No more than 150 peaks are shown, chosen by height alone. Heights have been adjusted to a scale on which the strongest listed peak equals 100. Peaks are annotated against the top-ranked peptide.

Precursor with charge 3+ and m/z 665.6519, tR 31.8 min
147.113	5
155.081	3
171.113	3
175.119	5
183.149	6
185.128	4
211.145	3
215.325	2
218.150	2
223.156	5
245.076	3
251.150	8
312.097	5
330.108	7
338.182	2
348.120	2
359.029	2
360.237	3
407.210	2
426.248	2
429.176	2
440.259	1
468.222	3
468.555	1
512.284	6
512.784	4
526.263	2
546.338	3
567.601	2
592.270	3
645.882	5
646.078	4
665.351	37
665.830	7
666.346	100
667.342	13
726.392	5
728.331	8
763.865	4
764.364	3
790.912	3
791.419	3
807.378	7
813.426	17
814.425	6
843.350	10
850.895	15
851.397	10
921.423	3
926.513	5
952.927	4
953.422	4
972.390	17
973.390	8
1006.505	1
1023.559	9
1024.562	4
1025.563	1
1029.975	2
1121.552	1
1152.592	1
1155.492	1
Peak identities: 147.113 y1 +K, 218.150 y2 +A, 426.248 y4 +HA, 726.392 y7 +SVN, 813.426 y8 +S, 407.210 y8²⁺, 926.513 y9 +L, 1023.559 y10 +P, 512.284 y10²⁺, 1152.592 y11 +E, 251.150 b2 +HL, 338.182 b3 +S, 526.263 b5 +ST, 728.331 b7 +SD, 843.350 b8 +D, 972.390 b9 +E, 223.156 a2, 183.149 int(PL-CO), 211.145 int(PL), 245.076 int(DE), 512.784 y10²⁺ iso1, 814.425 y8 iso1, 973.390 b9 iso1, 1024.562 y10 iso1, 1025.563 y10 iso2
Assignment: HLSSTSDDEPLSSVNHAAK
Estimated confidence: near certain
PTMs: none
Calculated mass: 1993.9341 Da
Mass error: -0.1 ppm
Intensity explained: 34%
Bonds covered: 12 of 18
Protein match: Cap-specific mRNA (nucleoside-2'-O-)-methyltransferase 1 (Cmtr1, Q9DBC3)
Observed mass: 1993.934 Da
Residues the ladder does not order: H1-L2, S4-T5, S6-D7, S13-N15, H16-A17

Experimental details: Taxonomy: Mus musculus. Digest: trypsin. The instrument was Q Exactive HF-X, and the fragmentation method was HCD.